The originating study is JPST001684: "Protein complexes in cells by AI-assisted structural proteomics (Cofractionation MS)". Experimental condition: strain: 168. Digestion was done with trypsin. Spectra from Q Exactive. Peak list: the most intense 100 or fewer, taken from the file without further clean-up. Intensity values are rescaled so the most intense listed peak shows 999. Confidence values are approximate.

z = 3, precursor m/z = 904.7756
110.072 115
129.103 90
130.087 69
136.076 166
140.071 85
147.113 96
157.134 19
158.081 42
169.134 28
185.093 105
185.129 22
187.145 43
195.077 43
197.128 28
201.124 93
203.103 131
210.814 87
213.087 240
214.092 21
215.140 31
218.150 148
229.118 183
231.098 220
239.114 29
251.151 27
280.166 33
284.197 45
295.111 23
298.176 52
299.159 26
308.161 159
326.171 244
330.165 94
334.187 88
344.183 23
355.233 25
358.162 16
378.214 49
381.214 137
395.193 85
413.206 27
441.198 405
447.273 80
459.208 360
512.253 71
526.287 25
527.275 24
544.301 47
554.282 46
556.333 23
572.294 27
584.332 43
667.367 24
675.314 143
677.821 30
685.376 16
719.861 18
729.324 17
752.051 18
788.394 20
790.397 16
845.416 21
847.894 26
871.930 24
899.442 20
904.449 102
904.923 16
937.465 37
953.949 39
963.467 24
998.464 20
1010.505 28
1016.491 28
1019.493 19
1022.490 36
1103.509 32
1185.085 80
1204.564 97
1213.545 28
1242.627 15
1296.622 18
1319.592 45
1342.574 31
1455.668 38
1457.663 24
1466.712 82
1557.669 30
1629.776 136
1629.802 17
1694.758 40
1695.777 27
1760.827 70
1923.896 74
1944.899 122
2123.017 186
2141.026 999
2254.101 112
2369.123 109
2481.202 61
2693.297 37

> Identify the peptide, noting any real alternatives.
1. ETIDIPVHLHTHDTSGNGIYMYAK (99%)

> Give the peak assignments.
2141.026	y19
441.198	b4-H2O
459.208	b4
326.171	b3-H2O
213.087	b2-H2O
231.098	b2
2123.017	y19-H2O
229.118	ID internal
136.076	imm(Y)
218.150	y2
675.314	y5
381.214	y3
203.103	a2
1944.899	y17
110.072	imm(H)
2254.101	y20
2369.123	y21
1204.564	y11
147.113	y1
330.165	TID internal
201.124	y2-NH3
129.103	y1-H2O
334.187	PVH internal
1185.085	y21²⁺
447.273	IPVH internal
512.253	y4
130.087	y1-NH3
544.301	a5
554.282	b5-H2O
1319.592	y12
584.332	PVHLH internal
187.145	TI-CO internal
1694.758	y15
953.949	b18-H2O²⁺
1022.490	y18²⁺
1103.509	y10
215.140	TI internal
239.114	HT internal
169.134	PV-CO internal
197.128	PV internal
1010.505	b19-H2O²⁺
1016.491	y9
251.151	HL internal
572.294	b5
847.894	y15²⁺
344.183	b3
295.111	YM internal
845.416	y7
214.092	b2-H2O iso1
788.394	y6
1019.493	b19²⁺
685.376	PVHLHT internal

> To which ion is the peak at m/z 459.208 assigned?
The ion observed at m/z 459.208 is b4. It represents the first 4 residues (ETID), charge 1+.